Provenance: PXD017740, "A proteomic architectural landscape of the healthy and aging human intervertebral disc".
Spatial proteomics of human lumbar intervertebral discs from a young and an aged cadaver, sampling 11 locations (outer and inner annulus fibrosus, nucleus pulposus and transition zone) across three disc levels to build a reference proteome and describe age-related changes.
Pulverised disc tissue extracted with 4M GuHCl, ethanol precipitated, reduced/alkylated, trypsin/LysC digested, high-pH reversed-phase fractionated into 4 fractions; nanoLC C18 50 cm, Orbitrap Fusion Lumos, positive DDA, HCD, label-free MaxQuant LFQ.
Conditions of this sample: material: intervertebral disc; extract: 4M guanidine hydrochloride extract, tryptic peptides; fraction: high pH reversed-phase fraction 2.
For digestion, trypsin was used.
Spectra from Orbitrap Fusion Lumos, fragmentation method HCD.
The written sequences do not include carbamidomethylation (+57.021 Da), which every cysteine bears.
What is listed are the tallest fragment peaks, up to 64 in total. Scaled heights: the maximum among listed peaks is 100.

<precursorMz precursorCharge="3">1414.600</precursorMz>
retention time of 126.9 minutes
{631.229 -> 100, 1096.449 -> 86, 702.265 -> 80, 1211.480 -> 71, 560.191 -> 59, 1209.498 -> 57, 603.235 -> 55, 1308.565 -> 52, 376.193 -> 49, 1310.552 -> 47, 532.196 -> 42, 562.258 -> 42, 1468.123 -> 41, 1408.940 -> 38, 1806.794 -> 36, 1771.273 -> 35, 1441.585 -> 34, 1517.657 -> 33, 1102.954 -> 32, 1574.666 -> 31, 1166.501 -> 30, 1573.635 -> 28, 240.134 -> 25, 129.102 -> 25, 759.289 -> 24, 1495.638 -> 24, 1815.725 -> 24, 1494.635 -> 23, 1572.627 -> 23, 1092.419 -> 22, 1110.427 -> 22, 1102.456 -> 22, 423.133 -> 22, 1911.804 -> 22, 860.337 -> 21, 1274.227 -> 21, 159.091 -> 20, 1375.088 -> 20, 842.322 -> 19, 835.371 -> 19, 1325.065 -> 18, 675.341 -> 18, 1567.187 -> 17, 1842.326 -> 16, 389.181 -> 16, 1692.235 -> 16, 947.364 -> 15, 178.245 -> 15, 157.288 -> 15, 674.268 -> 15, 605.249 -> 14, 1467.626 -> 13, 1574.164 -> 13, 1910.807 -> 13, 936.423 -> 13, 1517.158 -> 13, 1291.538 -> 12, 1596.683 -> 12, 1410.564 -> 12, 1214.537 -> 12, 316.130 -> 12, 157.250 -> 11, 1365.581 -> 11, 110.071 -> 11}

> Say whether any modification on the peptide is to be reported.
None to report.

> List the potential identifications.
* CFDHAAGTSYVVGETWEKPYQGWMMVDCTCLGEGSGR, probability 99%

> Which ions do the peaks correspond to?
631.23 b5, 1096.45 y10, 702.27 b6, 1211.48 y11, 560.19 b4, 1209.50 b11, 603.24 a5, 1308.57 b12, 376.19 y4, 1310.55 y12, 532.20 a4, 562.26 y6, 1468.12 y25^2 isotope, 1441.59 y13, 1517.66 y26^2 isotope, 1102.95 y19^2 isotope, 1166.50 y20^2, 1573.64 y14 isotope, 759.29 b7, 1495.64 b14 isotope, 1815.73 y16, 1494.64 b14, 1572.63 y14, 1092.42 b10-H2O, 1110.43 b10, 1102.46 y19^2, 423.13 b3, 1911.80 b17 isotope, 860.34 b8, 159.09 imm(W), 842.32 b8-H2O, 835.37 y8, 675.34 y7, 389.18 internal PYQ, 947.36 b9, 674.27 a6, 605.25 b11^2, 1467.63 y25^2, 1910.81 b17, 936.42 y9, 1517.16 y26^2, 316.13 internal WE, 1365.58 b13, 110.07 imm(H)